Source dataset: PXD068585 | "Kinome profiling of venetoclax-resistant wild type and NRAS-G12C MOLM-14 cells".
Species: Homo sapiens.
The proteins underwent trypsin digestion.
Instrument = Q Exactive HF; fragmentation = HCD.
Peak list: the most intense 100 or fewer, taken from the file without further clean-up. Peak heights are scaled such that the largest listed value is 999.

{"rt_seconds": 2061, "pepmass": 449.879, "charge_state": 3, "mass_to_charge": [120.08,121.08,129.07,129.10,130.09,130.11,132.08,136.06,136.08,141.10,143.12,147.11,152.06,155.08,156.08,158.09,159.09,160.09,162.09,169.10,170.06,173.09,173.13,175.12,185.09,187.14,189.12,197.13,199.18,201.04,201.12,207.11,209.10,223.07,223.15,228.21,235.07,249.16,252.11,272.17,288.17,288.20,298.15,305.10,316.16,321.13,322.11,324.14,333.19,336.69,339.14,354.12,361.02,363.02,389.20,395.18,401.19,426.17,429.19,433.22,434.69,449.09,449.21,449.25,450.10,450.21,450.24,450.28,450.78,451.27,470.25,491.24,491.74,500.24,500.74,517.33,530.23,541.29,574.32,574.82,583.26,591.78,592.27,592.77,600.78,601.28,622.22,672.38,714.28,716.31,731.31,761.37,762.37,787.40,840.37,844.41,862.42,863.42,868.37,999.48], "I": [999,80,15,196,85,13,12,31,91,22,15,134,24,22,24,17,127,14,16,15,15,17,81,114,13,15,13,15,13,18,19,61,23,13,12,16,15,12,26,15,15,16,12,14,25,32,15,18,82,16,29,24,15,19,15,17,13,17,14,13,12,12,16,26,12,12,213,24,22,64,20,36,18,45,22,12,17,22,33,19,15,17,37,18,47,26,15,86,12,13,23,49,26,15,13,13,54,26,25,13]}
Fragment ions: 120.08 immonium F, 121.08 immonium F 13C, 129.10 y1-H2O, 130.09 y1-NH3, 130.11 y1-H2O 13C, 136.08 immonium Y, 147.11 y1, 159.09 immonium W, 160.09 immonium W 13C, 207.11 a2, 209.10 int(AH), 252.11 int(NH), 316.16 y2-NH3, 321.13 int(SNH-H2O), 324.14 int(HW), 333.19 y2, 339.14 int(SNH), 395.18 int(AHW), 429.19 int(GYAH), 470.25 y3, 491.24 y8-H2O 2+, 491.74 y8-H2O 2+ 13C, 500.24 y8 2+, 500.74 y8 2+ 13C, 541.29 y4, 591.78 y10-H2O 2+, 592.27 y10-NH3 2+, 592.77 y10-NH3 2+ 13C, 600.78 y10 2+, 601.28 y10 2+ 13C, 761.37 y6, 762.37 y6 13C, 844.41 y7-H2O, 862.42 y7, 863.42 y7 13C, 999.48 y8
Match: FSNHTGYAHWK - 99%
Molecular formula: C63H82N18O16 | Monoisotopic mass: 1346.6156 Da | Intensity explained: 62% | Backbone bonds with an ion: 8 of 10 | Organism: Homo sapiens | Residues whose order the peaks leave open: S2-N3, G6-Y7